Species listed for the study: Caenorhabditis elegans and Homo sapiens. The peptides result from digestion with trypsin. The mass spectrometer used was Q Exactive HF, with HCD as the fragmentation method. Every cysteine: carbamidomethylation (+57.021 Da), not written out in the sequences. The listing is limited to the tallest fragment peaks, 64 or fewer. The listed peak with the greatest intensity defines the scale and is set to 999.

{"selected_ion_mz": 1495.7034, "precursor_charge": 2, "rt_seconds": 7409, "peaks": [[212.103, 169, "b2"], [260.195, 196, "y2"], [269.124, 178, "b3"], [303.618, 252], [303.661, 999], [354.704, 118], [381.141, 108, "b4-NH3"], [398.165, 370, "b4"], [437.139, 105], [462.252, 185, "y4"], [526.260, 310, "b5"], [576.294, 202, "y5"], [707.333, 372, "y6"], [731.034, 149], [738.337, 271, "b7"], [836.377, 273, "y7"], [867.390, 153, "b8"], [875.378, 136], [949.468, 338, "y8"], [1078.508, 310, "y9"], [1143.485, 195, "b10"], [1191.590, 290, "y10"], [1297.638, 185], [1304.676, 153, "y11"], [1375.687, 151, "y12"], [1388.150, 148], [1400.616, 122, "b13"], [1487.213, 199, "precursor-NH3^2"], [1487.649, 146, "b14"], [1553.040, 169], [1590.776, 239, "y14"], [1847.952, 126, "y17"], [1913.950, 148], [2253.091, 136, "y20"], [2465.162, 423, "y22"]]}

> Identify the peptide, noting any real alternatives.
PNGEKPDEFESGISQALLELEMNSDLK
Reliability: 0.90
Also possible: none in contention

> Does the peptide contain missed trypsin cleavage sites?
No site was missed.

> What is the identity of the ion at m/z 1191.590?
The signal at m/z 1191.590 is annotated y10: the last 10 residues (LELEMNSDLK), charge 1+.

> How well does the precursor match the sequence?
Error -10.2 ppm vs. calculated m/z 1495.7186.